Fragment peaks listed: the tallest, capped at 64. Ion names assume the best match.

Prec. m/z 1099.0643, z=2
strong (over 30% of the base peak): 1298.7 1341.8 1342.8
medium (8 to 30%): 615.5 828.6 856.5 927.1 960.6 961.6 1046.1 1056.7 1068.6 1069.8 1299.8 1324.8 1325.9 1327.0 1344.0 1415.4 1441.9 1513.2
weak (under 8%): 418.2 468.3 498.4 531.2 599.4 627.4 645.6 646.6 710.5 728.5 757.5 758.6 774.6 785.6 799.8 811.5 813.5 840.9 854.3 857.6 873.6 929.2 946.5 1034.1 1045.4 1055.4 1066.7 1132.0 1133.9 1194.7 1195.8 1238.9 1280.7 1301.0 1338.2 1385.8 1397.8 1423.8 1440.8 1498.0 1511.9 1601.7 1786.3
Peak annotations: 418.2 -> y3, 774.6 -> y6, 828.6 -> a7, 856.5 -> b7, 857.6 -> b7 isotope, 873.6 -> y7, 960.6 -> y8, 961.6 -> y8 isotope, 1066.7 -> b9, 1324.8 -> b11, 1325.9 -> b11 isotope, 1341.8 -> y11, 1342.8 -> y11 isotope, 1440.8 -> y12, 1511.9 -> y13
Call: LQEEWAVPLK[+43.0058]SVQDINER [90%]
Modified residues: carbamylation on K10
Molecular formula: C96H153N27O32
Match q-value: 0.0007
Order taken from the database: L1-W5, P8-L9, Q13-I15, N16-R18

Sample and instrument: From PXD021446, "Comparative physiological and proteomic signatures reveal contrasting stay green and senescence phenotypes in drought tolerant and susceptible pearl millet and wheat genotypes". The study's record names Triticum aestivum and [Pennisetum] glaucum subsp. monodii. Comparative physiological and proteomic study of drought stress responses in drought-tolerant and susceptible genotypes of pearl millet (843-22B, ICTP8203) and wheat (White Fife, TRI 5630). Roots, leaves and seeds were collected from well-watered control and drought-stressed plants with four biological replicates per condition to define stay-green and senescence proteome signatures. The sample: extract: total protein, SDS-PAGE pre-fractionated, in-gel tryptic digest. Proteolysis was carried out with trypsin. The measurements used LTQ Orbitrap Elite as the mass spectrometer and CID for fragmentation. MS2 resolution: low (0.5 m/z tolerance).